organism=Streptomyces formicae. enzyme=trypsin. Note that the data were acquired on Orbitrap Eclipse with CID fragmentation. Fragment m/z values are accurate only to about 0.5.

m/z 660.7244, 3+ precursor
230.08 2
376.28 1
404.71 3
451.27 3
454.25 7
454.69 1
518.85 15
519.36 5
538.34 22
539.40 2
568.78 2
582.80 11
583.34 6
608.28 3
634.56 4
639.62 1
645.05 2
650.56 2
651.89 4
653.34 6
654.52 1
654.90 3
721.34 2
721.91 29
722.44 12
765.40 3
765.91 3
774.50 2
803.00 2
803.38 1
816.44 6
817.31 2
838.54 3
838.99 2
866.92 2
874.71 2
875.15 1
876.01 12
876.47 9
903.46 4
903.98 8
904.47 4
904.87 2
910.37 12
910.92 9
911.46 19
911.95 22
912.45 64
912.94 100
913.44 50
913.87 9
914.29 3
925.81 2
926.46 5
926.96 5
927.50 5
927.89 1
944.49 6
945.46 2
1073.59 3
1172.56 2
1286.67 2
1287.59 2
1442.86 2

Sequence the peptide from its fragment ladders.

Precursor m/z 660.7244, charge 3+, neutral mass 1979.151 Da.

y ions, from the C-terminus, starting at water plus a proton (19.018):
y1 451.27: +432.25 = K(+304.21)
y2 538.34: +87.07 = S
y3 653.34: +115.00 = D
y4 816.44: +163.10 = Y
y5 944.49: +128.05 = Q
y6 1073.59: +129.10 = E
y7 1172.56: +98.97 = V
Difference between MH+ and the last y ion: 807.60 = a gap that could be A + K(+304.21), after taking off the terminal +304.21

Putting the steps together: [807.60]VEQYDSK[TMTpro]. This is not a full sequence.

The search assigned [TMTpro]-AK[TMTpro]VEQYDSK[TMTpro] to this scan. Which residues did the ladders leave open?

807.60: [TMTpro]-AK[TMTpro], 807.546 by calculation
Peptide mass: 1979.151 Da (calculated).

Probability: 99%
Annotation:
| m/z | ion |
|---|---|
| 404.71 | b2 2+ |
| 451.27 | y1 |
| 454.25 | b3 2+ |
| 518.85 | b4 2+ |
| 538.34 | y2 |
| 539.40 | y2 isotope |
| 582.80 | b5 2+ |
| 653.34 | y3 |
| 654.52 | y3 isotope |
| 654.90 | precursor-H2O 3+ |
| 721.91 | b7 2+ |
| 765.40 | b8 2+ |
| 816.44 | y4 |
| 817.31 | y4 isotope |
| 926.46 | y5-H2O |
| 944.49 | y5 |
| 945.46 | y5 isotope |
| 1073.59 | y6 |
| 1172.56 | y7 |
| 1442.86 | b7 |